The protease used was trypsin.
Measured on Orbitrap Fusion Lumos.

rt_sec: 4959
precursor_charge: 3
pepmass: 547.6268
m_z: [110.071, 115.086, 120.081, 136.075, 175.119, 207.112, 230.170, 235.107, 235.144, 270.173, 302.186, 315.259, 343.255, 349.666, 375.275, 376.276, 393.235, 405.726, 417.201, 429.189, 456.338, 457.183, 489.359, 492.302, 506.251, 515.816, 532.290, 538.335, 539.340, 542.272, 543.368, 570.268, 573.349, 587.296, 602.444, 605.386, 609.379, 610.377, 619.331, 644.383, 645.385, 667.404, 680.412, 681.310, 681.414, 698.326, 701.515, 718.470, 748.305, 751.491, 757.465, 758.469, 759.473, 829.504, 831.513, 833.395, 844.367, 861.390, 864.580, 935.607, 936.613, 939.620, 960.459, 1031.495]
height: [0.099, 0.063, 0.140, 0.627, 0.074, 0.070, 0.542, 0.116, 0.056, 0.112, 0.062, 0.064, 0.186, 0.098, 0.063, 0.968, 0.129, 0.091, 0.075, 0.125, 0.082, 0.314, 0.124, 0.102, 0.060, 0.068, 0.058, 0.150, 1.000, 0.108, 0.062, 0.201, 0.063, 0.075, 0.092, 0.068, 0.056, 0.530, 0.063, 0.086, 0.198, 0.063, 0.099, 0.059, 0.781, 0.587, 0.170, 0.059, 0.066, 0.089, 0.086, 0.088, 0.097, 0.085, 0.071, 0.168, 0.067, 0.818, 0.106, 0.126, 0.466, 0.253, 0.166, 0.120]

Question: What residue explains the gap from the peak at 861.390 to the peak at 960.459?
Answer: Difference 99.069, in line with valine (V) (residue mass 99.068).

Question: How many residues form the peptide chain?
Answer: It has 12 residues.

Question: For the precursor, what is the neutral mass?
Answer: Take the m/z, subtract 1.00728, multiply what remains by 3, and you get 1639.859 Da.

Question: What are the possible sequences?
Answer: DFGHIQYVAAYK(+229.16)
P(correct): 99%

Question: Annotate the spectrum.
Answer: 110.071 = imm(H), 120.081 = imm(F), 136.075 = imm(Y), 230.170 = whole tag, 235.107 = a2+, 270.173 = y2++, 349.666 = b6++, 376.276 = y1+, 429.189 = a4+, 457.183 = b4+, 539.340 = y2+, 542.272 = a5+, 570.268 = b5+, 610.377 = y3+, 681.414 = y4+, 698.326 = b6+, 833.395 = a7+, 844.367 = b7-NH3+, 861.390 = b7+, 960.459 = b8+, 1031.495 = b9+

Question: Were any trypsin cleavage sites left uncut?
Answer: Missed cleavages: none.